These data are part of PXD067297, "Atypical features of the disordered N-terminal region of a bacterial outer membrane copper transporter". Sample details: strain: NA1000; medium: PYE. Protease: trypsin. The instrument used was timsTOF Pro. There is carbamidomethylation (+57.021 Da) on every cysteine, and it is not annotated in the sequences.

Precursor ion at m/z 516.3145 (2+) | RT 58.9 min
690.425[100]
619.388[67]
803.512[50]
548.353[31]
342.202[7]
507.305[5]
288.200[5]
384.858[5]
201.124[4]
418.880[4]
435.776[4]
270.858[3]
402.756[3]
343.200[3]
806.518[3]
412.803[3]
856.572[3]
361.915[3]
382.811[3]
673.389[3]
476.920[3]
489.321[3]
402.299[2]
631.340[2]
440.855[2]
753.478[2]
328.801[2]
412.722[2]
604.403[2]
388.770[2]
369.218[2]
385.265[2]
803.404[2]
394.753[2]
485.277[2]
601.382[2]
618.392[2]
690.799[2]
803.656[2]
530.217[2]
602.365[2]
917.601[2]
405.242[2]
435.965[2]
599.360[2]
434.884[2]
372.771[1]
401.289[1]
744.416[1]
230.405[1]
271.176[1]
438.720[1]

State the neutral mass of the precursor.
Neutral mass = 2 × (m/z − 1.00728) = 1030.614 Da.

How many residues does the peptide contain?
Residue count: 9.

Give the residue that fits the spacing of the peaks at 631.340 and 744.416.
It works out to 113.076, which fits leucine or isoleucine (L/I) (residue mass 113.084).

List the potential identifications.
DLLAAFLLR
Assignment confidence: 0.99

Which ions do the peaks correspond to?
288.200 (y2), 401.289 (y3), 548.353 (y4), 619.388 (y5), 690.425 (y6), 803.512 (y7), 342.202 (b3), 631.340 (b6), 744.416 (b7), 271.176 (y2-NH3), 602.365 (y5-NH3), 673.389 (y6-NH3), 201.124 (a2), 507.305 (p-H2O(2+))

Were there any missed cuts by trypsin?
Missed cleavages: none.